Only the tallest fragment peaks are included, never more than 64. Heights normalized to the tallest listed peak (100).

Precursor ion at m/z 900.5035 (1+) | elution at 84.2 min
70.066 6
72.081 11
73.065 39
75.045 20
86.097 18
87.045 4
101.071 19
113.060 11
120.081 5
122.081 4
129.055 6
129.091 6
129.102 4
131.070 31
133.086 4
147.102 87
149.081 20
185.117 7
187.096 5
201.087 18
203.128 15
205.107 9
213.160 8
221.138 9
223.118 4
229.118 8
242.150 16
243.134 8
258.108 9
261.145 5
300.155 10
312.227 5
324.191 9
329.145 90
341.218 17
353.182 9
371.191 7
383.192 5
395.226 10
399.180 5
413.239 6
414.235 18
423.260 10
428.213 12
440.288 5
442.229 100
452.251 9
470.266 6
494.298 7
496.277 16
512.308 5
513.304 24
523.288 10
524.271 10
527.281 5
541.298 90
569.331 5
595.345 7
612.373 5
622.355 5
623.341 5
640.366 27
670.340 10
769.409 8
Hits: {"AEQLVVEL": 0.99}
PTMs: none | Elemental formula: C40H69N9O14 | Precursor error: -0.2 ppm | Bonds covered: 6 of 7 | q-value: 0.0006 | Protein's organism: Homo sapiens | Precursor neutral mass: 899.496 Da
Annotation:
| m/z | ion |
|---|---|
| 72.081 | imm. V |
| 86.097 | imm. L/I |
| 101.071 | imm. Q |
| 201.087 | b2 |
| 213.160 | int(LV) |
| 229.118 | int(VE) |
| 242.150 | int(QL) |
| 243.134 | y2-H2O |
| 258.108 | int(EQ) |
| 261.145 | y2 |
| 312.227 | int(LVV) |
| 329.145 | b3 |
| 341.218 | int(QLV) |
| 353.182 | int(EQL-H2O) |
| 371.191 | int(EQL) |
| 414.235 | a4 |
| 440.288 | int(QLVV) |
| 442.229 | b4 |
| 513.304 | a5 |
| 523.288 | b5-H2O |
| 524.271 | b5-NH3 |
| 541.298 | b5 |
| 612.373 | a6 |
| 622.355 | b6-H2O |
| 623.341 | b6-NH3 |
| 640.366 | b6 |
| 769.409 | b7 |

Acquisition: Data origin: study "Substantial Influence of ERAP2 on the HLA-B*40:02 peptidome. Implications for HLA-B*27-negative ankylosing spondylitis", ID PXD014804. The sample is from Homo sapiens. The peptides went into the measurement without being digested by a protease. Acquired on Q Exactive with HCD.